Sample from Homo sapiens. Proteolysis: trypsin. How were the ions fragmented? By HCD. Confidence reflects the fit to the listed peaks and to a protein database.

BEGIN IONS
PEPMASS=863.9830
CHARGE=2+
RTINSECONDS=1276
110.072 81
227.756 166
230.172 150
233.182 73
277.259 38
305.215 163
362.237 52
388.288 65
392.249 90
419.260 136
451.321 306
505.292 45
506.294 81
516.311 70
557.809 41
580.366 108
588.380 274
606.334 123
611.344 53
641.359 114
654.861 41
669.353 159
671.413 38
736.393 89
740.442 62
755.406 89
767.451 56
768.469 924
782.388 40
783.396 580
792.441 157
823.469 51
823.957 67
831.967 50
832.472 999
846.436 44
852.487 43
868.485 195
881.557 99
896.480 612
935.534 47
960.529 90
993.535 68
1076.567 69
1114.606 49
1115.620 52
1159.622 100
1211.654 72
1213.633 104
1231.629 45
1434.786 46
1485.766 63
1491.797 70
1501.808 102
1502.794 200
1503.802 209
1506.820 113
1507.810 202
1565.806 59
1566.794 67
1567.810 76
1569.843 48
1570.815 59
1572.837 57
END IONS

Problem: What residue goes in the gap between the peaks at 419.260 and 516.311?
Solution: Gap: 97.051 | Match: proline (P) | Residue mass: 97.053

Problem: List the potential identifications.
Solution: {"(+304.21)-GGPPPGPAPDEK(+304.21)": "confident"}

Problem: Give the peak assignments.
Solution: 305.215: whole tag, 362.237: b1+, 419.260: b2+, 451.321: y1+, 516.311: b3+, 557.809: y8++, 580.366: y2+, 606.334: y9++, 654.861: y10++, 767.451: b6+, 792.441: y4+, 935.534: b8+, 960.529: y6+, 1114.606: y8+, 1211.654: y9+

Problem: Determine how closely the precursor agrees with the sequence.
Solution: The theoretical value, m/z 863.9846, yields a relative error of -1.9 ppm.

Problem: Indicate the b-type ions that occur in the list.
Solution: b1, b2, b3, b6 and b8.

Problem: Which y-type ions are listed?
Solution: y1, y2, y4, y6, y8, y9 and y10.

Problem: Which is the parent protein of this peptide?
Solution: Leukocyte receptor cluster member 1 (LENG1, Q96BZ8), residues 138 to 149.